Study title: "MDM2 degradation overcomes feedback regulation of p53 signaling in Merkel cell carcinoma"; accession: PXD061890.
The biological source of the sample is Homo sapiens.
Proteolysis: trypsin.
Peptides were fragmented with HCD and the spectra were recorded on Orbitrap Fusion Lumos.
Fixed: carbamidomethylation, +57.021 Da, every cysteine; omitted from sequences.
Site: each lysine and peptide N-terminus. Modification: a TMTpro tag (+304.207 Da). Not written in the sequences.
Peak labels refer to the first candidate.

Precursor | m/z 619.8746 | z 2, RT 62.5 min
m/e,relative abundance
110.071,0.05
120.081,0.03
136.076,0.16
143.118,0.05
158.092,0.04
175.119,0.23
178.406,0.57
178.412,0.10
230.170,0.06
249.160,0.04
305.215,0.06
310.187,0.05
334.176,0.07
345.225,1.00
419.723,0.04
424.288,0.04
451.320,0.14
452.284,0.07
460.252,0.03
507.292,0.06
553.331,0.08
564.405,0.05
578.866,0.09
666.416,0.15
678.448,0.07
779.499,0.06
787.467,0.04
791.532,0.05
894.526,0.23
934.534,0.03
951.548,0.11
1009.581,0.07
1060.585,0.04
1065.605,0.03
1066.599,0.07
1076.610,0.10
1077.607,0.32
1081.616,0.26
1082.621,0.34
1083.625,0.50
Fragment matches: 175.119 (y(1)); 345.225 (y(3)); 460.252 (y(4)); 787.467 (y(7)); 452.284 (b(1)); 553.331 (b(2)); 666.416 (b(3)); 779.499 (b(4)); 894.526 (b(5)); 951.548 (b(6)); 158.092 (y(1)-NH3); 424.288 (a(1)); 120.081 (F immonium); 305.215 (cleaved tag)
Candidates:
- FTLIDGIR | 99%
Modified residues: only the fixed ones; Formula: C51[13C]7H96N12[15N]2O15; Calculated monoisotopic mass: 1237.7355 Da; Error: -0.7 ppm; Matched intensity: 39%; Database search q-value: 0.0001; Measured neutral mass: 1237.735 Da; Order not shown by the fragments: none